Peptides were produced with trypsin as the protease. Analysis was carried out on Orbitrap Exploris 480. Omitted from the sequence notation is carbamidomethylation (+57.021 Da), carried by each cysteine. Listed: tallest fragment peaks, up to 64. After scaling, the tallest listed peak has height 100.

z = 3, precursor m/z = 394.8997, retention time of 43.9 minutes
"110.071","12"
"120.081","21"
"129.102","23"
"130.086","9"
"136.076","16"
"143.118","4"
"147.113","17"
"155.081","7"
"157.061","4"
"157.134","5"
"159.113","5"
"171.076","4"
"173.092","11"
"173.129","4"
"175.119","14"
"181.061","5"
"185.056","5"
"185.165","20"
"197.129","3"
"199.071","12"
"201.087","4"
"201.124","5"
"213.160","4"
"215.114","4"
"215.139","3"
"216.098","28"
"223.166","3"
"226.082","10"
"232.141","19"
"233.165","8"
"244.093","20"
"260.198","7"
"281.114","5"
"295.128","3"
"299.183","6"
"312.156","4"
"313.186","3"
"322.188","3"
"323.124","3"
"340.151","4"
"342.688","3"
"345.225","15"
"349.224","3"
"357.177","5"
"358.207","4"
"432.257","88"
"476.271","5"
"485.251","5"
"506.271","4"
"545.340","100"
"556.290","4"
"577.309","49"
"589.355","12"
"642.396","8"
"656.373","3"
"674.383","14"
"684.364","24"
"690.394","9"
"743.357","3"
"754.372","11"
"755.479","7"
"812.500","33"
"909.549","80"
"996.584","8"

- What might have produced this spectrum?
  - VSSPGLERPLK (99%)

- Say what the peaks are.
  129.102 is y1-H2O; 130.086 is y1-NH3; 147.113 is y1; 159.113 is a2; 260.198 is y2; 313.186 is y5-NH3²⁺; 642.396 is y5; 755.479 is y6; 812.500 is y7; 909.549 is y8; 996.584 is y9

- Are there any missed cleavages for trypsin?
  There are none.

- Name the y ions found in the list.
  y1, y2, y5, y6, y7, y8 and y9.

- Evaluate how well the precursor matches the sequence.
  With a calculated m/z of 394.8996, the error comes to +0.4 ppm.